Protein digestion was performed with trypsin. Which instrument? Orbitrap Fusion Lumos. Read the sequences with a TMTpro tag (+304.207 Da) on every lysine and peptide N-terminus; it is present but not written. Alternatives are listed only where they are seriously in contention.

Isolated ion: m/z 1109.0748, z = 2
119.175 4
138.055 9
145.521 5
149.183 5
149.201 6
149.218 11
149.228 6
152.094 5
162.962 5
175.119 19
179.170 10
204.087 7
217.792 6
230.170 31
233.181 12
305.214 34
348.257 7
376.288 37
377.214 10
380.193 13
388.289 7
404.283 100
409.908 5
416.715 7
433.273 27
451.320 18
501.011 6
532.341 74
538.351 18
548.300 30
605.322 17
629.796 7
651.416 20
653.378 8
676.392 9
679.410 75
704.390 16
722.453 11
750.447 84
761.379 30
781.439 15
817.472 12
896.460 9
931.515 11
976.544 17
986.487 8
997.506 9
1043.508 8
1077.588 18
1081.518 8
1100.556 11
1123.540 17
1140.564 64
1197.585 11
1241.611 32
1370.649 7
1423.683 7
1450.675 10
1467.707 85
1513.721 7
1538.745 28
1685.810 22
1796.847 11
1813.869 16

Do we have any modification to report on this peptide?
None.

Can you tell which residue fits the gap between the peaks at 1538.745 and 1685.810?
The gap equals 147.065 and corresponds to phenylalanine (F), which has a residue mass of 147.068.

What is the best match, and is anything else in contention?
VQFAPETPGPQPSAETTR, 0.99

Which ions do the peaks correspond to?
b1: 404.283
y14: 1467.707
b4: 750.447
b3: 679.410
b2: 532.341
y11: 1140.564
a1: 376.288
tag ion: 305.214
y12: 1241.611
y7: 761.379
y15: 1538.745
y16: 1685.810
a3: 651.416
y1: 175.119
b7: 1077.588
y11-NH3: 1123.540
b6: 976.544
y17: 1813.869
int(PGPQ): 380.193
a4: 722.453
p-NH3 2+: 1100.556
y17-NH3: 1796.847
y14-NH3: 1450.675
y3: 377.214
y10: 1043.508
y9: 986.487
y13: 1370.649

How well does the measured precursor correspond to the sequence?
The expected m/z is 1109.0772, making the error -2.1 ppm.